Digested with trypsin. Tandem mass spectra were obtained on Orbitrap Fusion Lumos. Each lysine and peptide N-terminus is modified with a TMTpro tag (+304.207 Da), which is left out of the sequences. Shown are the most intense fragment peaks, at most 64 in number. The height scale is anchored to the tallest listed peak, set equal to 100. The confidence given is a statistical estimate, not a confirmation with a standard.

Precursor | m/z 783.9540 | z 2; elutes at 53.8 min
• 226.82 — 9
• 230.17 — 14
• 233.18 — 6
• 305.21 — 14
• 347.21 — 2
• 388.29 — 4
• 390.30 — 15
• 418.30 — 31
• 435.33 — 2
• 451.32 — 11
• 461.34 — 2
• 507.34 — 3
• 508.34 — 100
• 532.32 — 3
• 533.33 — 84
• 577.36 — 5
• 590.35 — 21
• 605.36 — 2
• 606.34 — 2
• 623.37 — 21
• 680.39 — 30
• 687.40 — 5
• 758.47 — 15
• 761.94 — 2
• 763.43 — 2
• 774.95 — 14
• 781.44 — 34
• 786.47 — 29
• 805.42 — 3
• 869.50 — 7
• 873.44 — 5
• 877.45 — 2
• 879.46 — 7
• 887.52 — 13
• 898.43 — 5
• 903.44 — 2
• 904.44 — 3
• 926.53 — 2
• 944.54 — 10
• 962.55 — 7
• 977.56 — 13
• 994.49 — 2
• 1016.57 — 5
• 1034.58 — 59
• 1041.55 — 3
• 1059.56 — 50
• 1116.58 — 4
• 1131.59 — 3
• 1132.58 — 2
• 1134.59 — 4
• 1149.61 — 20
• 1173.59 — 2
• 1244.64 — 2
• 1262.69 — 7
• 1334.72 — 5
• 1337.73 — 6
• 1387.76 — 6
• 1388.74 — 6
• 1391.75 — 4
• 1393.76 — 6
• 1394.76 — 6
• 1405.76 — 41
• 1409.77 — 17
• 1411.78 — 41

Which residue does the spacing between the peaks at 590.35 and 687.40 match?
Subtraction gives 97.05, which matches the residue mass of proline (P) (97.05).

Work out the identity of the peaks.
451.32 (y1), 508.34 (y2), 623.37 (y3), 680.39 (y4), 781.44 (y5), 977.56 (y7), 1034.58 (y8), 1149.61 (y9), 418.30 (b1), 533.33 (b2), 590.35 (b3), 687.40 (b4), 786.47 (b5), 887.52 (b6), 944.54 (b7), 1059.56 (b8), 1116.58 (b9), 605.36 (y3-H2O), 606.34 (y3-NH3), 763.43 (y5-H2O), 1016.57 (y8-H2O), 1131.59 (y9-H2O), 1132.58 (y9-NH3), 869.50 (b6-H2O), 926.53 (b7-H2O), 1041.55 (b8-H2O), 390.30 (a1), 758.47 (a5), 774.95 (prec-H2O++), 305.21 (cleaved tag)

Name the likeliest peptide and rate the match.
LDGPVTGN[Deamidated]GK, probability 0.99